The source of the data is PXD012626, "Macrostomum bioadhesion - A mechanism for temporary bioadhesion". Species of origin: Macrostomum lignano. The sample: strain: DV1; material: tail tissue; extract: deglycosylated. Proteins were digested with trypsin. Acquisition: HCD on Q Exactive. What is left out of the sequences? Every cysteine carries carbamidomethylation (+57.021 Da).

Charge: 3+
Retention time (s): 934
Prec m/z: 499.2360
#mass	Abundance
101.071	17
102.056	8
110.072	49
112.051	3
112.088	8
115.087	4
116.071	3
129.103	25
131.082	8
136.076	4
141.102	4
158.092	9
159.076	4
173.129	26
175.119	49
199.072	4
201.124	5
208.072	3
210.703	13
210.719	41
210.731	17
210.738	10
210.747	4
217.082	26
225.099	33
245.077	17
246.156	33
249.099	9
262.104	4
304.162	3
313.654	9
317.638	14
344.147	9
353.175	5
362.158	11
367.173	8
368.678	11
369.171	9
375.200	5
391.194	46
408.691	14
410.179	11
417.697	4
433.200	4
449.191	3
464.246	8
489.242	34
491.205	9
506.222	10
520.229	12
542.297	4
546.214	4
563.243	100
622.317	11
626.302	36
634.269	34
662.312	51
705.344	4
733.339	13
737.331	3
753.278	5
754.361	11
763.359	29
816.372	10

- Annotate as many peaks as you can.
  y5 = 563.243, y6 = 662.312, immonium H = 110.072, y1 = 175.119, y3 = 391.194, b6 = 634.269, b2 = 225.099, y7 = 763.359, int(SE) = 217.082, int(VT-CO) = 173.129, b8-H2O²⁺ = 408.691, b6²⁺ = 317.638, b7 = 733.339, b5 = 520.229, b3 = 362.158, int(HSAN) = 410.179, y4 = 506.222, b8-H2O = 816.372, y1-NH3 = 158.092, b3-H2O = 344.147, immonium E = 102.056, immonium R-NH3 = 112.088, int(SA-CO) = 131.082, b7²⁺ = 367.173, int(VT) = 201.124, int(SA) = 159.076, b8²⁺ = 417.697, y5-NH3 = 546.214, a7 = 705.344, int(SE-H2O) = 199.072, b4 = 449.191, y2 = 304.162

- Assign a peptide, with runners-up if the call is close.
  SHHSANVTVGDSER - very high